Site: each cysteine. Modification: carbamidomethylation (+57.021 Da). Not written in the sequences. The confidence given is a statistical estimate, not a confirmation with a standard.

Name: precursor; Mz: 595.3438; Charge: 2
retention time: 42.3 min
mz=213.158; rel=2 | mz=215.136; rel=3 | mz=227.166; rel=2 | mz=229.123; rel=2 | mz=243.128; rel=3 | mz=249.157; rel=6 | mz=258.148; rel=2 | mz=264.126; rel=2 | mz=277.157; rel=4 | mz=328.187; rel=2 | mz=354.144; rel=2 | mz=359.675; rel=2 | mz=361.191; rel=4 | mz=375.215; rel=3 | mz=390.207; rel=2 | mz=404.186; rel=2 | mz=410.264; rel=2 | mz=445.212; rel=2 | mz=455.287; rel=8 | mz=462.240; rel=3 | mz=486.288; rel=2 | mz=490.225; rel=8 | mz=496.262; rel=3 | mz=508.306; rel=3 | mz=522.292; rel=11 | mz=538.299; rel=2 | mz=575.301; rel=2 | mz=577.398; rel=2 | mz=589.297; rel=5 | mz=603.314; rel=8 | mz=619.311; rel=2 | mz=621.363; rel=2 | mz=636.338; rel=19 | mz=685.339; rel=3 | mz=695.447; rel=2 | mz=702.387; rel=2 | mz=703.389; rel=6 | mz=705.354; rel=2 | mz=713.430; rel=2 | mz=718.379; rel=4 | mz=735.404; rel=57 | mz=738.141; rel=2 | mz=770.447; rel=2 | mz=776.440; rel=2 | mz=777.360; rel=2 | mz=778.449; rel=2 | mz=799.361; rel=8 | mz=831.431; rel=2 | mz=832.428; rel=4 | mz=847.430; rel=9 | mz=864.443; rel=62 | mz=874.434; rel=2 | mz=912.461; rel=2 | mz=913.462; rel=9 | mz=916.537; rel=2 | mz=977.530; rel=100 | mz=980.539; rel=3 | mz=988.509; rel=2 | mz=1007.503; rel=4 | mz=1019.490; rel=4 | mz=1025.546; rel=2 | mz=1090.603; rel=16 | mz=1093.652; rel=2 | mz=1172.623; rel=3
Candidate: VLLEVNFVEK
Probability: 0.99
Chemical formula: C56H92N12O16
Error: -2.0 ppm
Cleavages seen: 6 of 9
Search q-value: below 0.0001
Protein: Histidinol-phosphate aminotransferase (hisC, A5FFY0)
Location: 276-285
Species: Flavobacterium johnsoniae
Ion assignments: b_2 213.16; y_2-H2O 258.15; b_4 455.29; y_4 522.29; y_5-NH3 619.31; y_5 636.34; y_6-NH3 718.38; y_6 735.40; y_7-NH3 847.43; y_7 864.44; y_8 977.53; y_9 1090.60

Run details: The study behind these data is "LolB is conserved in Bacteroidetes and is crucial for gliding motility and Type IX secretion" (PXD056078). Source organism: Flavobacterium johnsoniae. The peptides result from digestion with trypsin. Instrument of acquisition: timsTOF Pro.